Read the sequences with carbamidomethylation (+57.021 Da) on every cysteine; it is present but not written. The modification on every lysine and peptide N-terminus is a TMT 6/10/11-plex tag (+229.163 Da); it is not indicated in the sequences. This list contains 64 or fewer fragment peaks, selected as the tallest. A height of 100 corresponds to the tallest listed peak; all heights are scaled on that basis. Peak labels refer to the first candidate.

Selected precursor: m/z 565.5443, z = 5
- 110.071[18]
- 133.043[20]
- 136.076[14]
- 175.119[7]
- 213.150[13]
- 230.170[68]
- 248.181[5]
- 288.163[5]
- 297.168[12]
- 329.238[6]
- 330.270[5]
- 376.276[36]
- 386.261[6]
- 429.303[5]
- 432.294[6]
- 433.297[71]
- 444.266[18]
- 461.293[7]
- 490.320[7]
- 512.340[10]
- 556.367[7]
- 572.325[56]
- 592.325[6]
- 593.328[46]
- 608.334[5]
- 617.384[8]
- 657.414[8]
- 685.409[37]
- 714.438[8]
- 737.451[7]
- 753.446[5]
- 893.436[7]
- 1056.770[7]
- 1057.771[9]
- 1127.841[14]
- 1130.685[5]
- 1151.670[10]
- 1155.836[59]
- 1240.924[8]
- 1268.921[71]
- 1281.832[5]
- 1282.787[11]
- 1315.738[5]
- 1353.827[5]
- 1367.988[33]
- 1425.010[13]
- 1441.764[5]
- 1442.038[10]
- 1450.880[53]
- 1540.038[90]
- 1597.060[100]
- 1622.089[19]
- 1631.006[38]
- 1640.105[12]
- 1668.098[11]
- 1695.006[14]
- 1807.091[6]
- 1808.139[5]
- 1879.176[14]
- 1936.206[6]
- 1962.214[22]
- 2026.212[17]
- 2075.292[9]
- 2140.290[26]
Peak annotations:
230.17,tag ion
329.24,b1
376.28,y1
433.30,y2
444.27,b2
512.34,internal-GPK
572.33,b3
617.38,y4
657.41,a4
685.41,b4
714.44,y5
737.45,internal-PAGGPK
1282.79,y9
1353.83,y10
1450.88,y11
1808.14,y12
1879.18,y13
1962.21,y14-64
2026.21,y14
2075.29,y15-64
Rank 1: VDQIIM(+15.99)AKPAGGPKPPSGK
Assignment confidence: confident
Modifications: oxidation on M6 | Elemental formula: C116[13C]16H223N27[15N]4O33S | Calculated monoisotopic mass: 2822.6863 Da | Mass error: -0.4 ppm | Matched intensity: 38% | Bond coverage: 14 of 18 | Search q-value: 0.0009 | Source protein: T-complex protein 1 subunit theta (CCT8, P50990) | Protein's organism: Homo sapiens | Neutral mass: 2822.685 Da | Order taken from the database: G11-K14, P16-S17

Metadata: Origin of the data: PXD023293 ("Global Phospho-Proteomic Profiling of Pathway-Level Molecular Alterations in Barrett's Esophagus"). The origin of the sample is Homo sapiens. Sample details: material: esophageal biopsy; multiplexed: Barrett's esophagus, paired adjacent normal and non-Barrett's control biopsies. Proteins were cut into peptides with trypsin. The measurements were made on Q Exactive HF-X. Fragment m/z values are singly charged equivalents where a charge could be assigned, and as recorded otherwise.